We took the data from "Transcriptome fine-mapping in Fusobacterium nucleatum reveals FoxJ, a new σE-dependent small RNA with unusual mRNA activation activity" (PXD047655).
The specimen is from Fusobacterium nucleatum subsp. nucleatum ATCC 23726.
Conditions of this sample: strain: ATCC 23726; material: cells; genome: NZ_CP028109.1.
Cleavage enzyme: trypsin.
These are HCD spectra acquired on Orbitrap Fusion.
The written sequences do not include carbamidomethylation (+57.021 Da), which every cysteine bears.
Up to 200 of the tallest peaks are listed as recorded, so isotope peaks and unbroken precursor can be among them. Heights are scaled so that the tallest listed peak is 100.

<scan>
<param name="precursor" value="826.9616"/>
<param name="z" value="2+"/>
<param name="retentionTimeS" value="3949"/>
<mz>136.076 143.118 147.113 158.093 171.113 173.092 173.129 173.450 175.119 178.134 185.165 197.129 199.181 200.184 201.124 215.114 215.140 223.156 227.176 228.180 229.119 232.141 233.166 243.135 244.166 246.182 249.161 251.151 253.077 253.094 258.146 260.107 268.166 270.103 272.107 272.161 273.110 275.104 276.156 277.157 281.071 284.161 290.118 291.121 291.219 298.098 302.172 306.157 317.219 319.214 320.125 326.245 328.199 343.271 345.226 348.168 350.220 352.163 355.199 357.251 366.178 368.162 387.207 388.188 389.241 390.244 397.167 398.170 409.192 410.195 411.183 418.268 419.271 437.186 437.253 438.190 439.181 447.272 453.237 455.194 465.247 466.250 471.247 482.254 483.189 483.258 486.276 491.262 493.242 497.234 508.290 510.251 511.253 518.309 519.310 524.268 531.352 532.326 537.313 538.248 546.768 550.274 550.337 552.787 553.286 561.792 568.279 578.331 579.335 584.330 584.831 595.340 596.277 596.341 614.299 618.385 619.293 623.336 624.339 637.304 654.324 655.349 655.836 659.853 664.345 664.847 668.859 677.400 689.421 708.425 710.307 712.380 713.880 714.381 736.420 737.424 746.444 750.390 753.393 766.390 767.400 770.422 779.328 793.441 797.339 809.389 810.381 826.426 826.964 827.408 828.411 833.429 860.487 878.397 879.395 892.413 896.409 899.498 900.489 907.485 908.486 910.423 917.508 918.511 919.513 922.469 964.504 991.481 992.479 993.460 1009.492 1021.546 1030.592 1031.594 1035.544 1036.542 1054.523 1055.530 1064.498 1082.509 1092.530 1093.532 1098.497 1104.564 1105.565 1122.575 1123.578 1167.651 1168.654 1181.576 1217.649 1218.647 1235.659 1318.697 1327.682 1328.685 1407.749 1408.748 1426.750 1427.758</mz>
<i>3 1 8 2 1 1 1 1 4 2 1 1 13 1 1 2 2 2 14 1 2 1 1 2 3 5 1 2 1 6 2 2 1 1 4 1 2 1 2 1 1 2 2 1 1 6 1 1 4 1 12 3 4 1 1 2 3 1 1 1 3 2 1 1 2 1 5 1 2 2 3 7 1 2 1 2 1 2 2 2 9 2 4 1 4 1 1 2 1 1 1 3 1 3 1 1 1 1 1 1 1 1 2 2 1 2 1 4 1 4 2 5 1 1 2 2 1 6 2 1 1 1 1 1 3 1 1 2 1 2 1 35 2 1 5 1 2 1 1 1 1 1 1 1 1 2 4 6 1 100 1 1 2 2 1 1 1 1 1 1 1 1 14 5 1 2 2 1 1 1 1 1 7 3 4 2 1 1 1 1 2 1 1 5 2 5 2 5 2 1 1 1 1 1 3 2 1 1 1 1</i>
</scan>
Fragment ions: 143.118 -> int. LG-CO, 147.113 -> y(1), 171.113 -> int. LG, 173.092 -> int. TA, 173.129 -> int. SI-CO, 197.129 -> int. IT-H2O, 199.181 -> a(2), 200.184 -> a(2) M+1, 201.124 -> int. SI, 215.140 -> int. IT, 223.156 -> int. HL-CO, 227.176 -> b(2), 228.180 -> b(2) M+1, 246.182 -> y(2), 251.151 -> int. HL, 260.107 -> int. VC, 270.103 -> int. CH-CO, 272.161 -> int. ASI, 284.161 -> int. SIT-H2O, 298.098 -> int. CH, 302.172 -> int. SIT, 317.219 -> y(3), 326.245 -> b(3), 397.167 -> int. VCH, 398.170 -> int. VCH M+1, 411.183 -> int. CHL, 418.268 -> y(4), 419.271 -> y(4) M+1, 486.276 -> b(4), 510.251 -> int. IVCH, 511.253 -> int. IVCH M+1, 531.352 -> y(5), 552.787 -> b(11)-H2O(2+), 553.286 -> b(11)-H2O(2+) M+1, 561.792 -> b(11)(2+), 584.330 -> y(12)(2+), 584.831 -> y(12)(2+) M+1, 595.340 -> a(5), 596.341 -> a(5) M+1, 618.385 -> y(6), 623.336 -> b(5), 624.339 -> b(5) M+1, 655.836 -> y(13)-NH3(2+), 659.853 -> b(13)-H2O(2+), 664.345 -> y(13)(2+), 664.847 -> y(13)(2+) M+1, 668.859 -> b(13)(2+), 689.421 -> y(7), 708.425 -> a(6), 713.880 -> y(14)(2+), 714.381 -> y(14)(2+) M+1, 736.420 -> b(6), 737.424 -> b(6) M+1, 746.444 -> y(8), 770.422 -> y(15)(2+), 793.441 -> b(7), 826.964 -> parent(2+), 860.487 -> y(9), 899.498 -> y(10)-H2O, 900.489 -> y(10)-NH3, 907.485 -> b(8), 908.486 -> b(8) M+1, 917.508 -> y(10), 918.511 -> y(10) M+1, 919.513 -> y(10) M+2, 964.504 -> b(9), 1030.592 -> y(11), 1031.594 -> y(11) M+1, 1035.544 -> b(10), 1036.542 -> b(10) M+1, 1104.564 -> b(11)-H2O, 1105.565 -> b(11)-H2O M+1, 1122.575 -> b(11), 1123.578 -> b(11) M+1, 1167.651 -> y(12), 1168.654 -> y(12) M+1, 1217.649 -> b(12)-H2O, 1218.647 -> b(12)-H2O M+1, 1235.659 -> b(12), 1318.697 -> b(13)-H2O, 1327.682 -> y(13), 1328.685 -> y(13) M+1, 1407.749 -> b(14), 1408.748 -> b(14) M+1, 1426.750 -> y(14), 1427.758 -> y(14) M+1
Suggested sequence: IIVCHLGNGASITAVK (0.99)
Monoisotopic mass: 1651.9080 Da
Organism: Fusobacterium nucleatum